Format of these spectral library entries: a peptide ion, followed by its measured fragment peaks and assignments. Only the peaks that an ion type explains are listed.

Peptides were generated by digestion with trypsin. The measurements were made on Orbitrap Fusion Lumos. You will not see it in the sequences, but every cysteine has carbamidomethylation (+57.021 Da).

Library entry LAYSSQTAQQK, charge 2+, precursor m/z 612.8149
129.102 16 y1-H2O
136.076 100 imm. Y
147.112 11 y1
157.133 36 a2
185.128 26 b2
275.172 8 y2
385.217 11 y3-H2O
403.229 13 y3
474.265 13 y4
575.313 23 y5
703.363 11 y6
790.411 40 y7
877.435 82 y8
1040.494 54 y9
1111.541 16 y10
How sure: 99%

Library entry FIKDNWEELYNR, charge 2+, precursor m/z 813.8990
120.081 30 imm. F
136.075 7 imm. Y
159.091 3 imm. W
175.119 14 y1
233.164 59 a2
242.186 5 int IK
244.129 8 int KD
261.160 5 b2
272.133 7 y2-NH3
289.161 8 y2
357.215 4 int IKD
416.154 3 int DNW
452.225 15 y3
504.282 9 b4
565.308 22 y4
675.315 9 y10-NH3²⁺
694.352 34 y5
805.390 7 precursor-NH3²⁺
806.367 3 y6-NH3
823.394 54 y6
1009.474 46 y7
1106.489 10 y8-NH3
1123.517 68 y8
1221.515 11 y9-NH3
1238.539 100 y9
1349.606 7 y10-NH3
1366.636 72 y10
1479.729 10 y11
How sure: 99%

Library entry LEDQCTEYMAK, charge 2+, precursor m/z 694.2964
101.071 5 imm. Q
102.054 12 imm. E
129.102 11 y1-H2O
130.085 10 y1-NH3
133.043 8 imm. C(cam)
147.112 25 y1
200.139 7 y2-H2O
215.138 100 a2
218.150 36 y2
243.134 49 b2
244.093 13 int DQ
349.189 39 y3
358.161 15 b3
404.125 9 int DQC
506.714 14 y8-H2O²⁺
512.254 30 y4
641.291 26 y5
742.346 36 y6
902.377 56 y7
1013.406 28 y8-NH3
1145.455 61 y9
1274.509 9 y10
How sure: 99%

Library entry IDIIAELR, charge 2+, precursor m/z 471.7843
158.092 6 y1-NH3
175.119 20 y1
201.123 27 a2
229.118 53 b2
271.174 14 y2-NH3
288.202 42 y2
314.171 6 int IAE
342.202 14 b3
417.246 11 y3
488.280 92 y4
601.365 100 y5
714.451 78 y6
829.477 96 y7
How sure: 99%